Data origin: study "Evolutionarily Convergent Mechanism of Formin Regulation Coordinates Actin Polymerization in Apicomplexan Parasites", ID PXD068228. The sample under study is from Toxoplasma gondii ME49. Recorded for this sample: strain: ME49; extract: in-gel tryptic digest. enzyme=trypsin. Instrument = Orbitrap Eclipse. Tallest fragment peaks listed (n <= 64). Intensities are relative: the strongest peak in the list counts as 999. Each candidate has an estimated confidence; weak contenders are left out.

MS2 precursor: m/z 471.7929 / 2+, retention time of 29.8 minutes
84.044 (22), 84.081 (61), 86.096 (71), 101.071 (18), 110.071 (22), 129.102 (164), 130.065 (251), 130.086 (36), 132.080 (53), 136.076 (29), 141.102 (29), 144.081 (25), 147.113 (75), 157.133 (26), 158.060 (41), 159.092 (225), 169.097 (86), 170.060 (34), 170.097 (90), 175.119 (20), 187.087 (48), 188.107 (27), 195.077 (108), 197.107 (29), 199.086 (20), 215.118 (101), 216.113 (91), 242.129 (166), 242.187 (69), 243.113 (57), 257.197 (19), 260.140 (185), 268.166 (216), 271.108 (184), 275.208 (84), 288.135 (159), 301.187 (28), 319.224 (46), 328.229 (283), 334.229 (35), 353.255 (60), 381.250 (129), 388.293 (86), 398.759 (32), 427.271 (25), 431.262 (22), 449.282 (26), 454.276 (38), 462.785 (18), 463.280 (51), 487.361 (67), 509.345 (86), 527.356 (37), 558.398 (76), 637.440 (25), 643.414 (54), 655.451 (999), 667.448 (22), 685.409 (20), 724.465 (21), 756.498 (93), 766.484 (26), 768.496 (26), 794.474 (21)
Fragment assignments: {"655.451": "y6", "328.229": "y6++", "159.092": "immonium W", "268.166": "internal PAV", "260.140": "a2", "129.102": "y1-H2O", "288.135": "b2", "381.250": "internal PAVL", "756.498": "y7", "169.097": "internal PA", "388.293": "y3", "509.345": "internal PAVLK", "275.208": "y2", "558.398": "y5", "147.113": "y1", "86.096": "immonium L/I", "242.187": "internal LK", "487.361": "y4", "84.081": "immonium K-NH3", "463.280": "precursor-NH3++", "130.086": "y1-NH3", "141.102": "internal PA-CO", "257.197": "y2-H2O", "462.785": "precursor-H2O++"}
Call: WTPAVLKK 0.99
Elemental formula: C46H75N11O10
Calculated mass: 941.5698 Da
Cleavages seen: 7 of 7
Protein: Rhoptry neck protein 2 (RON2, B6KV60)
Protein's organism: Toxoplasma gondii
Measured neutral mass: 941.571 Da
Stretches of unproven order: none